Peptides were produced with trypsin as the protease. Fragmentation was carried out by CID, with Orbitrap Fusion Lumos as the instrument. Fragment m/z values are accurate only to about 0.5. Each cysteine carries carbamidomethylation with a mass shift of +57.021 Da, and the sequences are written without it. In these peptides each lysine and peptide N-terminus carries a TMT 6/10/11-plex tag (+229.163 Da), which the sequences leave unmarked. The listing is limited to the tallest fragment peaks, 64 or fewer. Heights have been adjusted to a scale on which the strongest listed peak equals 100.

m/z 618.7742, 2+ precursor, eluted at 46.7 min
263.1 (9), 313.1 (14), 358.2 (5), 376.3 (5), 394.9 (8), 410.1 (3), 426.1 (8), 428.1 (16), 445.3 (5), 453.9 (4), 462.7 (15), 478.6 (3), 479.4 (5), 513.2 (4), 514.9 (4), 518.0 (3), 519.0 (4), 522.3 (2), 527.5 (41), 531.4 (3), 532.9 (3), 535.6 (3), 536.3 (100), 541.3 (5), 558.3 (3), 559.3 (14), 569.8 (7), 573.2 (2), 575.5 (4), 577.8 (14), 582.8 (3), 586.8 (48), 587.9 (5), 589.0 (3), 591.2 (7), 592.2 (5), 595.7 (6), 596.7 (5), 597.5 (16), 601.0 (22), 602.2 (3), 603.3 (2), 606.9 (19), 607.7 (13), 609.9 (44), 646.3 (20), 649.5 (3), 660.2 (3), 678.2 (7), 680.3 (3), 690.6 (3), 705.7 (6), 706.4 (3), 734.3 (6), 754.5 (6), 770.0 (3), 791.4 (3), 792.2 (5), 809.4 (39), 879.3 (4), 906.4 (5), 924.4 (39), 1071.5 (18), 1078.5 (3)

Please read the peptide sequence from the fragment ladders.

The uncharged mass of the precursor at m/z 618.7742 (2+) is 1235.534 Da.

y series, C-terminal residue first, counted from water plus a proton (19.018):
y2 313.1: +294.1 = tentatively F + F, or F + M(+15.99), or M + Y, or M(+15.99) + M(+15.99), order unknown
y3 428.1: +115.0 = D
y4 591.2: +163.1 = Y
y5 678.2: +87.0 = S
y6 792.2: +114.0 = N
y7 879.3: +87.1 = S
Beyond the last y ion, up to the whole peptide (MH+): 357.2 = Q with the terminal +229.16

The b series is read from the N-terminus and starts from a proton (1.007):
b1 358.2: +357.2 = Q with the terminal +229.16
b2 445.3: +87.1 = S
b3 559.3: +114.0 = N
b4 646.3: +87.0 = S
b5 809.4: +163.1 = Y
b6 924.4: +115.0 = D
b7 1071.5: +147.1 = tentatively F, or M(+15.99)
The gap from the last b ion to the whole peptide (MH+, less water) is 147.0, which corresponds to F

Putting the steps together: QSNSYD<147.1>F. This is not a full sequence.

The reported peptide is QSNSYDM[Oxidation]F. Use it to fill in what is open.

147.1 Da is M[Oxidation], whose residues add up to 147.035.
The peptide's calculated mass is 1235.533 Da.

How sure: 99%
Fragment matches:
* 313.1 = y2
* 428.1 = y3
* 591.2 = y4
* 678.2 = y5
* 792.2 = y6
* 879.3 = y7
* 358.2 = b1
* 445.3 = b2
* 559.3 = b3
* 646.3 = b4
* 809.4 = b5
* 924.4 = b6
* 1071.5 = b7
* 410.1 = y3-18
* 573.2 = y4-18
* 660.2 = y5-18
* 541.3 = b3-18
* 791.4 = b5-18
* 906.4 = b6-18
* 531.4 = a3
* 609.9 = prec-18(2+)